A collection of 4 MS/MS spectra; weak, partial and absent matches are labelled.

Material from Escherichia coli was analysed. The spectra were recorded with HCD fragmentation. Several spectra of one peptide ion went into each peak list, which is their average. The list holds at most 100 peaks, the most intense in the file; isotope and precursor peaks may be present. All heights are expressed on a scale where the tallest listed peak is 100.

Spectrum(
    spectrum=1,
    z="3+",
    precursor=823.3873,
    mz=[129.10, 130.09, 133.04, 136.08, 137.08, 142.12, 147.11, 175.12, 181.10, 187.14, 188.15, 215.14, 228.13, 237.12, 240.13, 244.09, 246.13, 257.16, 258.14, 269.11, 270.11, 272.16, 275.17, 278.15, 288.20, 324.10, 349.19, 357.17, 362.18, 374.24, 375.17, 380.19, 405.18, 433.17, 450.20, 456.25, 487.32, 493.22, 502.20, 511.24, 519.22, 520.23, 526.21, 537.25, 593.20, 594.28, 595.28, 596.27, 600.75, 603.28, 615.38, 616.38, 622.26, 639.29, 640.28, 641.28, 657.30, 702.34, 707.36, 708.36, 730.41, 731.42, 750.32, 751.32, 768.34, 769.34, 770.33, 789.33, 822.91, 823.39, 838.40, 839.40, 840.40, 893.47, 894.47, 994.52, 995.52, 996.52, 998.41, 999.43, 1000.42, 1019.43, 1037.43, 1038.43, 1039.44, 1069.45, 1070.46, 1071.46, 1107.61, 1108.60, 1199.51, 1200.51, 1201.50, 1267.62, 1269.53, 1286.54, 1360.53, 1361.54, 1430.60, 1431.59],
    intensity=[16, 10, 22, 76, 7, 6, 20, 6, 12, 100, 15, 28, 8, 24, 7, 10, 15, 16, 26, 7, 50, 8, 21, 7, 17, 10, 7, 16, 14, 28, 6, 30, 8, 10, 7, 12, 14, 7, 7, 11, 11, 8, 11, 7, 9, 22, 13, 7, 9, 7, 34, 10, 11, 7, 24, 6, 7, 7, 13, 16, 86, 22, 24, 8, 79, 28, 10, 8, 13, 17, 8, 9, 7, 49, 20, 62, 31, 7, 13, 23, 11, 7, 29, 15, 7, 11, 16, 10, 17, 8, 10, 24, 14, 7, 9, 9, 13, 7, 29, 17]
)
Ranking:
1. ELHMELP(+15.99)GDYC(+57.02)ITYN(+0.98)GALVQK: very likely
2. ELHM(+15.99)ELPGDYC(+57.02)ITYN(+0.98)GALVQK: long shot
Elemental formula: C108H166N26O36S2; Bond coverage: 13 of 20
Identified fragments (top candidate): y1-H2O+ (129.10), y1-NH3+ (130.09), C(cam) immonium (133.04), Y immonium (136.08), Y immonium isotope (137.08), y1+ (147.11), a2+ (215.14), internal N(+0.98)GA (244.09), y2-H2O+ (257.16), y2-NH3+ (258.14), y2+ (275.17), internal N(+0.98)GAL (357.17), b3-H2O+ (362.18), y3+ (374.24), internal C(+57.02)IT (375.17), b3+ (380.19), y4+ (487.32), b4-H2O+ (493.22), b4+ (511.24), y6+ (615.38), y6+ isotope (616.38), b5-H2O+ (622.26), b5+ (640.28), b5+ isotope (641.28), y7+ (730.41), y7+ isotope (731.42), parent+++ (823.39), y8+ (893.47), y8+ isotope (894.47), y9+ (994.52), y9+ isotope (995.52), y9+ 2nd isotope (996.52), y10+ (1107.61), y10+ isotope (1108.60), y11+ (1267.62)

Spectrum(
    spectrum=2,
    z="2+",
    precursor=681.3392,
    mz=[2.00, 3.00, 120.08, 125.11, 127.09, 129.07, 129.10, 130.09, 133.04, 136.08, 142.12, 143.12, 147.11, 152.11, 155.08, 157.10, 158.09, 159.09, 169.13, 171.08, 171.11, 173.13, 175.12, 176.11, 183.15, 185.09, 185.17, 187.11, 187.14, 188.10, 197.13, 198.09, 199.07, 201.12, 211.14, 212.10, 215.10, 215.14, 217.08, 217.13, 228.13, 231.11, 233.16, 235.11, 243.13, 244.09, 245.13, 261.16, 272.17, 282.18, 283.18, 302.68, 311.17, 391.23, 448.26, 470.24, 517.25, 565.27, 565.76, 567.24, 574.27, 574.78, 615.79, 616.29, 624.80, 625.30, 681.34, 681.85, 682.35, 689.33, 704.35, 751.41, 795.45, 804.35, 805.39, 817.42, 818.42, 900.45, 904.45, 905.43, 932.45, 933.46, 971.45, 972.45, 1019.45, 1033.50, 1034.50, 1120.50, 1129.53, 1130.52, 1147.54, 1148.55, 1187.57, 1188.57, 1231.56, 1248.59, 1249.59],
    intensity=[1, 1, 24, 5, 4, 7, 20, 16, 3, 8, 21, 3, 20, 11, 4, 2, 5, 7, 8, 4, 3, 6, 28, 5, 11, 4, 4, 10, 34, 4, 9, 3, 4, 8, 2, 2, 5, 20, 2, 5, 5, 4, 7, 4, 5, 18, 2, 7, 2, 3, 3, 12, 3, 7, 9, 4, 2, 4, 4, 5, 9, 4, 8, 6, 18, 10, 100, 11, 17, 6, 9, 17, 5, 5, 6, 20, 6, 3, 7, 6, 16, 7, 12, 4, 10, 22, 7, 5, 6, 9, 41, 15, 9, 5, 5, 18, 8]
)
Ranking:
1. LTNTDLSFGPFK and a sodium ion in place of a proton (+21.982 Da), position not fixed by the fragments: near certain
Protein match: Nucleoside-specific channel-forming protein Tsx (tsx, P0A927); Taxon: Escherichia coli
Identified fragments: F immonium (120.08), internal GP-CO (127.09), y1-H2O+ (129.10), y1-NH3+ (130.09), y1+ (147.11), internal GP (155.08), internal LS-CO (173.13), a2+ (187.14), b2-H2O+ (197.13), internal LS (201.12), b2+ (215.14), internal PF-CO (217.13), internal SF (235.11), internal PF (245.13), b3-H2O+ (311.17), y3+ (391.23), y4+ (448.26), y9++ (517.25), y10-H2O++ (565.27), y10-NH3++ (565.76), b5+ (567.24), y10++ (574.27), y10++ isotope (574.78), y11-H2O++ (615.79), y11-H2O++ isotope (616.29), y11++ (624.80), y11++ isotope (625.30), parent++ (681.34), parent++ isotope (681.85), parent++ 2nd isotope (682.35), y7+ (795.45), y8+ (932.45), y8+ isotope (933.46), b9+ (971.45), b9+ isotope (972.45), y9+ (1033.50), y9+ isotope (1034.50), y10-H2O+ (1129.53), y10-NH3+ (1130.52), y10+ (1147.54), y10+ isotope (1148.55), y11-NH3+ (1231.56), y11+ (1248.59), y11+ isotope (1249.59)

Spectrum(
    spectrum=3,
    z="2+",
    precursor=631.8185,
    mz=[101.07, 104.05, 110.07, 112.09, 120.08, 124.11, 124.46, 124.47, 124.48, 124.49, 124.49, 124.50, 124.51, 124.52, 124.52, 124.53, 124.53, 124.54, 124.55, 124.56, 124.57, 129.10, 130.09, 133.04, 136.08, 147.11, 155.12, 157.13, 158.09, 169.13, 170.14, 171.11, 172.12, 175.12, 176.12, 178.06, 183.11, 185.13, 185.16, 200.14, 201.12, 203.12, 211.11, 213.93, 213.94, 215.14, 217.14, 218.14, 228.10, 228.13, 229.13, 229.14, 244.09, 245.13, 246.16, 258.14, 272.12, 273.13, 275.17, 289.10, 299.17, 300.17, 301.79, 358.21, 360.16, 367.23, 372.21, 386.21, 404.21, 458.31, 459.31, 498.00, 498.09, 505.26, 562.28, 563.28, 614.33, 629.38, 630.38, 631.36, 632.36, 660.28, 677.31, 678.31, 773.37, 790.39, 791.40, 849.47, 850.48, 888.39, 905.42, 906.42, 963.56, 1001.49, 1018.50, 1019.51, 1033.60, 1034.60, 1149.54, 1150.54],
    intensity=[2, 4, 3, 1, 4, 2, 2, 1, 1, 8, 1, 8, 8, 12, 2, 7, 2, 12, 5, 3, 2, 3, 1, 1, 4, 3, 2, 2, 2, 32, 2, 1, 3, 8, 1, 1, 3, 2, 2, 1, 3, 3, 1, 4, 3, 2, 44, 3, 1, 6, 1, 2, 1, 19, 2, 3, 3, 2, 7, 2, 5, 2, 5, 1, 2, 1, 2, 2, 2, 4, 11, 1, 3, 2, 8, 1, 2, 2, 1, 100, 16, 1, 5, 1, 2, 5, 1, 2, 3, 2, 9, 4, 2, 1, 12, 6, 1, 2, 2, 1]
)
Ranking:
1. IMIDLDGTENK(+14.02): likely
2. IMIDLDGTE(+14.02)NK: long shot
Protein match: Enolase (eno, P0A6P9); Taxon: Escherichia coli
Identified fragments (top candidate): M immonium (104.05), a2+ (217.14), a2+ isotope (218.14), b2+ (245.13), y2-NH3+ (258.14), y2+ (275.17), b3+ (358.21), internal MID (360.16), y3-H2O+ (386.21), y3+ (404.21), y4+ (505.26), y5+ (562.28), y5+ isotope (563.28), y6-NH3+ (660.28), y6+ (677.31), y6+ isotope (678.31), y7-NH3+ (773.37), y7+ (790.39), y7+ isotope (791.40), y8-NH3+ (888.39), y8+ (905.42), y8+ isotope (906.42), y9+ (1018.50), y9+ isotope (1019.51), y10+ (1149.54), y10+ isotope (1150.54)

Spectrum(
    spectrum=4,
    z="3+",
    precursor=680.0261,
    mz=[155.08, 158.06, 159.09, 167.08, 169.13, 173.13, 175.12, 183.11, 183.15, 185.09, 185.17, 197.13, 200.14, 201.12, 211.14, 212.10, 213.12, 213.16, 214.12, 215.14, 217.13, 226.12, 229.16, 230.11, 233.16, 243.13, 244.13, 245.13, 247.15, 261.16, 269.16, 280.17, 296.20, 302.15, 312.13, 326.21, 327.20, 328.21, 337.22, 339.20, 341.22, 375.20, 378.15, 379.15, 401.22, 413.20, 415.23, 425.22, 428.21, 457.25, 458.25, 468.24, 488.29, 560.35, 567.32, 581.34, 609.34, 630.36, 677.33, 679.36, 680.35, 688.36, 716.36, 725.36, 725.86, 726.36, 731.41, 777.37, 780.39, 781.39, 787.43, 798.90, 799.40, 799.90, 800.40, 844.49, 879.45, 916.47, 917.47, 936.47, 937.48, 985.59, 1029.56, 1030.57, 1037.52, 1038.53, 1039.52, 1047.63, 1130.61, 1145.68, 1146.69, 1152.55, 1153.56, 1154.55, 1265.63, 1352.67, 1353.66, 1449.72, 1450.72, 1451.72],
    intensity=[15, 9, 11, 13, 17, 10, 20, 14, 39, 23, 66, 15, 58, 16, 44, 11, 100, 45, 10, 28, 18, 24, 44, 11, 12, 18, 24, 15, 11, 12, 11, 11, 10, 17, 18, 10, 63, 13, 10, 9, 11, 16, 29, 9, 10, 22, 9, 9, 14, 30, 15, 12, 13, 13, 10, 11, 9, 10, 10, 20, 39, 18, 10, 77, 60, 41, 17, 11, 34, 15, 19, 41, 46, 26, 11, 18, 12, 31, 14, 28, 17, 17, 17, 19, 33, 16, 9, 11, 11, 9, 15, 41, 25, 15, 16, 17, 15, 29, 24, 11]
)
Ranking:
1. VLNIFPSIDTGVC(+47.98)AASVRK: very likely
Elemental formula: C88H148N24O29S; Bond coverage: 4 of 18; Protein match: Thiol peroxidase (tpx, P0A862); Taxon: Escherichia coli
Identified fragments: a2+ (185.17), b2+ (213.16), b3+ (327.20), b3+ isotope (328.21), y5+ (560.35), y10+ (1039.52)